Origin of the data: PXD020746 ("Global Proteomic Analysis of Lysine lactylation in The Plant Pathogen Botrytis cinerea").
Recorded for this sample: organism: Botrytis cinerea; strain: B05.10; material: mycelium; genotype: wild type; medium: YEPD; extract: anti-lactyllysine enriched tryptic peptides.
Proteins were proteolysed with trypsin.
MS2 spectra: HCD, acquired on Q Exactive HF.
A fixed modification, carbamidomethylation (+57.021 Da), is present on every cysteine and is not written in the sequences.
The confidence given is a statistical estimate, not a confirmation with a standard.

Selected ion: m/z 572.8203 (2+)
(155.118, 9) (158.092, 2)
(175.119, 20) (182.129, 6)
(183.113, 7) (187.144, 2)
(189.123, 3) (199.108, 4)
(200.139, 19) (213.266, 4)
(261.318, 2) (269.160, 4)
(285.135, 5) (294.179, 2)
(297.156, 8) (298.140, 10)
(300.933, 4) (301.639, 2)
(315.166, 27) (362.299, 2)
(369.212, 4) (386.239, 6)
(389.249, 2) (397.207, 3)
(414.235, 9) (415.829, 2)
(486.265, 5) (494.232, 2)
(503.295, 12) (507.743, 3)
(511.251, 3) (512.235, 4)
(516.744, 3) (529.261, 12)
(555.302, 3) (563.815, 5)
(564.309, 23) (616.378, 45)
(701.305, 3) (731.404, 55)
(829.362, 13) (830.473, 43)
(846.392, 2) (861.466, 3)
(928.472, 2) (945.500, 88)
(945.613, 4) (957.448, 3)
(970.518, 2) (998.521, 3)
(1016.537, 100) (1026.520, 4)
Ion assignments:
158.092  y1-17
175.119  y1
182.129  b2-18
183.113  b2-17
199.108  b4-17^2+
200.139  b2
297.156  b3-18
298.140  b3-17
315.166  b3
386.239  a4
389.249  y2
397.207  b4-17
414.235  b4
486.265  y3-17
503.295  y3
511.251  b5-18
512.235  b5-17
529.261  b5
563.815  precursor-18^2+
564.309  precursor-17^2+
616.378  y4
731.404  y5
830.473  y6
928.472  y7-17
945.500  y7
970.518  b8
998.521  y8-18
1016.537  y8
Best match: KADVDLNK(+86.04)R
Match confidence: 0.90
Formula: C48H85N15O17
Error: +1.1 ppm
Intensity explained: 85%
Backbone bonds with an ion: 8 of 8